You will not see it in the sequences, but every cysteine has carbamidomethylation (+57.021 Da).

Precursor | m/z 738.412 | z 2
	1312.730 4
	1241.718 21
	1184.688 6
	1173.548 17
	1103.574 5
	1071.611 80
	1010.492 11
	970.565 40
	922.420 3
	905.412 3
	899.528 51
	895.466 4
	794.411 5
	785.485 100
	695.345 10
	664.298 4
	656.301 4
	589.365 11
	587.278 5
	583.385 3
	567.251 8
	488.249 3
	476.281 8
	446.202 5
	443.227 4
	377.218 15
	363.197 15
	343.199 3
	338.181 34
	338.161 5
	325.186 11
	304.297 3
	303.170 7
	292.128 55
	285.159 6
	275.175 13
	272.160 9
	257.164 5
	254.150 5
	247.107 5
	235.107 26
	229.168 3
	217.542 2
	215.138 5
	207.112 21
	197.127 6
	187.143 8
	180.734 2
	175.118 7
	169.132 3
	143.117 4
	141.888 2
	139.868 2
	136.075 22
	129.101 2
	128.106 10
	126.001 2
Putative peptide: YAGLTANPVLLSTR - 99%
Molecular formula: C66H110N18O20
Monoisotopic mass: 1474.8144 Da
Explained intensity: 69%
Bonds covered: 10 of 13
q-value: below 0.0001
Protein: Uncharacterized protein (Fjoh_0510, A5FMM8)
Protein positions: 383-396
Protein's organism: Flavobacterium johnsoniae
Measured neutral mass: 1474.809 Da
Ions assigned: 175.118 [y1] | 363.197 [y3] | 476.281 [y4] | 589.365 [y5] | 785.485 [y7] | 899.528 [y8] | 970.565 [y9] | 1071.611 [y10] | 1184.688 [y11] | 1241.718 [y12] | 235.107 [b2] | 292.128 [b3] | 488.249 [b5-H2O] | 207.112 [a2] | 169.132 [int(PV-CO)] | 187.143 [int(LT-CO)] | 197.127 [int(PV)] | 215.138 [int(LT)] | 254.150 [int(GLT-H2O)] | 272.160 [int(GLT)] | 343.199 [int(AGLT)] | 136.075 [imm. Y]

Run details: Organism: Flavobacterium johnsoniae UW101. Recorded for this sample: strain: UW101; extract: SDS-PAGE gel bands, trypsin digest. Digestion: trypsin. Spectra were acquired on Orbitrap Fusion Lumos.